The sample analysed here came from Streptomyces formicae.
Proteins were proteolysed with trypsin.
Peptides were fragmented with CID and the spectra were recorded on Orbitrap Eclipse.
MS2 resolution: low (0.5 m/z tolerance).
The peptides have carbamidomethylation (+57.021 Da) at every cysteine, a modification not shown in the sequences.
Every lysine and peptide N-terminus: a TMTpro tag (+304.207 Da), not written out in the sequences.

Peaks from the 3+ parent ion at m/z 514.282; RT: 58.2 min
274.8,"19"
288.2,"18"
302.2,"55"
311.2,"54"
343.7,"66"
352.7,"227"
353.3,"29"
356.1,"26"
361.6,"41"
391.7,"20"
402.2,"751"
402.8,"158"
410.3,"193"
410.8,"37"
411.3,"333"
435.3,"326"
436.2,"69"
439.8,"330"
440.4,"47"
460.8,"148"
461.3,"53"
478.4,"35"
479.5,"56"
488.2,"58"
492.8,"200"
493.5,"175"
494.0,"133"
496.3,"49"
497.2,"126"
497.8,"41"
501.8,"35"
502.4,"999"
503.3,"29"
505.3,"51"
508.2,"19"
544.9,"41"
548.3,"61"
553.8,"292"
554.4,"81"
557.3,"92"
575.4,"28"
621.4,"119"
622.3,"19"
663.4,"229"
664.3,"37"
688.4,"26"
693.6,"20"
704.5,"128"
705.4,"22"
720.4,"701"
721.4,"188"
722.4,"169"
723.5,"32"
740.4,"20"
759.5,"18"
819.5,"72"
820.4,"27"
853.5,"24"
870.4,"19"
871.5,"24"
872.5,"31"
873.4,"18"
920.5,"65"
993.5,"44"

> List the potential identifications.
1. NTTTVGDLPYR (99%)

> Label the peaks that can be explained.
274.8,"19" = ?
288.2,"18" = ?
302.2,"55" = ?
311.2,"54" = ?
343.7,"66" = ?
352.7,"227" = ?
353.3,"29" = ?
356.1,"26" = ?
361.6,"41" = ?
391.7,"20" = ?
402.2,"751" = b5-H2O++
402.8,"158" = ?
410.3,"193" = y7++
410.8,"37" = ?
411.3,"333" = b5++
435.3,"326" = y3
436.2,"69" = y3 13C
439.8,"330" = b6++
440.4,"47" = ?
460.8,"148" = y8++
461.3,"53" = ?
478.4,"35" = ?
479.5,"56" = ?
488.2,"58" = ?
492.8,"200" = ?
493.5,"175" = ?
494.0,"133" = ?
496.3,"49" = ?
497.2,"126" = b7++
497.8,"41" = ?
501.8,"35" = ?
502.4,"999" = y9-H2O++ or b2-H2O
503.3,"29" = ?
505.3,"51" = ?
508.2,"19" = ?
544.9,"41" = ?
548.3,"61" = y4
553.8,"292" = b8++
554.4,"81" = ?
557.3,"92" = ?
575.4,"28" = ?
621.4,"119" = b3
622.3,"19" = b3 13C
663.4,"229" = y5
664.3,"37" = y5 13C
688.4,"26" = ?
693.6,"20" = ?
704.5,"128" = b4-H2O
705.4,"22" = ?
720.4,"701" = y6
721.4,"188" = y6 13C
722.4,"169" = ?
723.5,"32" = ?
740.4,"20" = ?
759.5,"18" = ?
819.5,"72" = y7
820.4,"27" = y7 13C
853.5,"24" = ?
870.4,"19" = ?
871.5,"24" = ?
872.5,"31" = ?
873.4,"18" = ?
920.5,"65" = y8
993.5,"44" = b7

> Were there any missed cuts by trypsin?
The peptide contains none.

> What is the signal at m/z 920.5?
The peak at m/z 920.5 belongs to y8, i.e. the last 8 residues (TVGDLPYR), charge 1+.

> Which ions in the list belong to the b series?
b3, b5, b6, b7 and b8.